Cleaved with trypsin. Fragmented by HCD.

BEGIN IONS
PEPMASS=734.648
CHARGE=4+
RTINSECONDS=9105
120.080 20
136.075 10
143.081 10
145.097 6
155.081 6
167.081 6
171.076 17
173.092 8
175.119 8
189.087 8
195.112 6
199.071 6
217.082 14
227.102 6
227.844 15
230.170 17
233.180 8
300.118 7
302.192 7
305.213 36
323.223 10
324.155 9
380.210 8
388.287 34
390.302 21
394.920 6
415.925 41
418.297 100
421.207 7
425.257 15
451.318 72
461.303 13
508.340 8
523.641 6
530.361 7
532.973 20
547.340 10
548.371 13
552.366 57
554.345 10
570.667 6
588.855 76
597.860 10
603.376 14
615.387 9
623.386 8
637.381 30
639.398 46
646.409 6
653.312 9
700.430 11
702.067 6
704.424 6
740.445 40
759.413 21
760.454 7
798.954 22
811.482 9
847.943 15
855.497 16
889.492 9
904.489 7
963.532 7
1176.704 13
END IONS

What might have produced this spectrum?
1. (tmtpro)-IPC(cam)K(tmtpro)S(ph)PPPELTDTATSTK(tmtpro) [secure]

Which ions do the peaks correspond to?
y1 451.318, y2 552.366, y3 639.398, y4 740.445, y5 811.482, b1 418.297, b4^2+ 554.345, b9^2+ 847.943, b10^2+ 904.489, b5-H3PO4 1176.704, b5-H3PO4^2+ 588.855, b6-H3PO4^2+ 637.381, b9-H3PO4^2+ 798.954, b10-H3PO4^2+ 855.497, b12-H3PO4^2+ 963.532, a1 390.302, int. TA-CO 145.097, int. TA-H2O 155.081, int. TS-H2O 171.076, int. TA 173.092, int. TS 189.087, int. PP 195.112, int. TD-H2O 199.071, int. TD 217.082, int. PE 227.102, int. PPE 324.155, int. PPPE 421.207, int. PPELTD 653.312, cleaved tag 305.213

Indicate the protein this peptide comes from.
Proliferation marker protein Ki-67 (MKI67, P46013), residues 2584 to 2601.

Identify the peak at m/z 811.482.
That's y5 at m/z 811.482, in other words the last 5 residues (ATSTK), charge 1+.

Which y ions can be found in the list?
y1, y2, y3, y4 and y5.